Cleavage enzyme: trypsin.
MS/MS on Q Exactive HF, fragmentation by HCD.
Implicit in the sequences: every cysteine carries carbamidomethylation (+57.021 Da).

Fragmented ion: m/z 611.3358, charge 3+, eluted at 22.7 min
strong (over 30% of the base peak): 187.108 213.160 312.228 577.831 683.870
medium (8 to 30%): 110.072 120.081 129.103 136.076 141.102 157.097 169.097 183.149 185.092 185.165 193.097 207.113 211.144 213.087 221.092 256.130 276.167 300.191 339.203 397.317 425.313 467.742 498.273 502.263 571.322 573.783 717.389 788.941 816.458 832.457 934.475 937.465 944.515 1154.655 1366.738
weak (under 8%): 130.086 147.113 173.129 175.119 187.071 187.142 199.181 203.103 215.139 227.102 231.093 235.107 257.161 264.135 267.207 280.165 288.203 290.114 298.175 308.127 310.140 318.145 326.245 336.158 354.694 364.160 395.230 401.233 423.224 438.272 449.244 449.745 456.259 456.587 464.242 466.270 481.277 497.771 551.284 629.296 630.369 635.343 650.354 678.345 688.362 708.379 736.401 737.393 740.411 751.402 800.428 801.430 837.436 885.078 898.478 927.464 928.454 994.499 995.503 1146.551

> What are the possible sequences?
APSPIPDPLQVSKPETR - confident

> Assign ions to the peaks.
141.10 (a2), 169.10 (b2), 175.12 (y1), 256.13 (b3), 276.17 (y2), 280.17 (internal SPI-H2O), 298.18 (internal SPI), 310.14 (internal PDP), 339.20 (internal PLQ), 395.23 (internal PSPI), 423.22 (internal PIPD), 438.27 (a5), 466.27 (b5), 502.26 (y4), 551.28 (internal PDPLQ), 577.83 (y10++), 635.34 (y11++), 650.35 (a7), 678.35 (b7), 683.87 (y12++), 717.39 (y6), 740.41 (y13++), 788.94 (y14++), 816.46 (y7), 832.46 (y15++), 944.52 (y8), 1154.66 (y10), 1366.74 (y12)

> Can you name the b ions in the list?
b2, b3, b5 and b7.

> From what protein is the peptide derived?
Heat shock protein 42 (HSP42, Q12329), residues 221 to 237.

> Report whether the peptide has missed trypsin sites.
There are none.